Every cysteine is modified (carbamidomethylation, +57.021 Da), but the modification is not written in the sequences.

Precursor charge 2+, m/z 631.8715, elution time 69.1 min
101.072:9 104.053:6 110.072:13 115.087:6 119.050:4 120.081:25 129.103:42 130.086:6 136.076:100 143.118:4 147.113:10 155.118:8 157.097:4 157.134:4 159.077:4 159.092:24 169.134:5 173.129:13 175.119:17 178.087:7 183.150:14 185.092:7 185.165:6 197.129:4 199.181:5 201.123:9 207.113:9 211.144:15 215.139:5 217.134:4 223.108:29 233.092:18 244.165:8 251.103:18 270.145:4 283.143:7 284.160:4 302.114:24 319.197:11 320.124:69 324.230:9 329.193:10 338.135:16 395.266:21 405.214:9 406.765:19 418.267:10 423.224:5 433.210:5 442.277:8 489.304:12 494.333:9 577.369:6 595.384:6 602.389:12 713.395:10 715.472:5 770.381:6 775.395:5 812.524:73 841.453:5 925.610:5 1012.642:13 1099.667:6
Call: YSSLPIIAVTAK
How sure: 99%
Precursor error: +0.2 ppm; Share of listed intensity explained: 65%; Bonds covered: 10 of 11; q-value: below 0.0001; From protein: histidine kinase (MXAN_6735, Q1CXM1); Protein positions: 2430-2441; Species: Myxococcus xanthus
Ion assignments: [(129.103, "y1-H2O"), (130.086, "y1-NH3"), (136.076, "Y immonium"), (147.113, "y1"), (183.150, "int. LP-CO"), (201.123, "y2-NH3"), (211.144, "int. LP"), (223.108, "a2"), (233.092, "b2-H2O"), (251.103, "b2"), (319.197, "y3"), (320.124, "b3-H2O"), (324.230, "int. LPI"), (338.135, "b3"), (395.266, "int. PIIA"), (406.765, "y8 2+"), (418.267, "y4"), (433.210, "b4-H2O"), (489.304, "y5"), (494.333, "int. PIIAV"), (595.384, "int. PIIAVT"), (602.389, "y6"), (715.472, "y7"), (812.524, "y8"), (925.610, "y9"), (1012.642, "y10"), (1099.667, "y11")]

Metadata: Sample: Myxococcus xanthus DK 1622. Conditions of this sample: strain: DK1622 derivative. For digestion, trypsin was used. MS/MS acquired on Q Exactive.